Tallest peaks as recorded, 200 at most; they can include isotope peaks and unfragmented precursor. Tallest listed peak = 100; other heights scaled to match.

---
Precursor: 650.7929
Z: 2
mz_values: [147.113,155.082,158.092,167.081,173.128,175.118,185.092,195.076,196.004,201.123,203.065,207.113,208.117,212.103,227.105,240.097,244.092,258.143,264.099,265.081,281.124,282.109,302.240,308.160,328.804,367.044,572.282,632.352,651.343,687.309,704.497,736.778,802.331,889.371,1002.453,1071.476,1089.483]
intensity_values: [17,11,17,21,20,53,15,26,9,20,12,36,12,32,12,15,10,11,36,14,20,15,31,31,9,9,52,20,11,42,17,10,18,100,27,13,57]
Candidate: NPSISDDSYFR
Probability correct: 99%
Mass error: -1.5 ppm
Intensity explained: 63%
Cleavages seen: 7 of 10
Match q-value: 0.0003
From protein: SURP and G-patch domain-containing protein 2 (SUGP2, Q8IX01)
Position in protein: 94-104
Specificity: one end was not made by the enzyme
Ions assigned:
mz,ion
889.37,y7+
1089.48,y9+
175.12,y1+
572.28,y4+
687.31,y5+
212.10,b2+
1002.45,y8+
195.08,b2-NH3+
167.08,internal PS-H2O
201.12,internal SI
281.12,b3-H2O+
173.13,internal SI-CO
802.33,y6+
158.09,y1-NH3+
282.11,b3-NH3+
185.09,internal PS
1071.48,y9-H2O+
203.07,internal SD

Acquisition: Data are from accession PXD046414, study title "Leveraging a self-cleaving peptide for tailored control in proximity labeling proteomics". The sample was obtained from Homo sapiens. Recorded for this sample: material: cells; extract: streptavidin pull-down of biotinylated proteins. The sample was digested using trypsin. The data come from Q Exactive HF. Processing: isotope clusters collapsed and converted to charge 1; other peaks left as measured.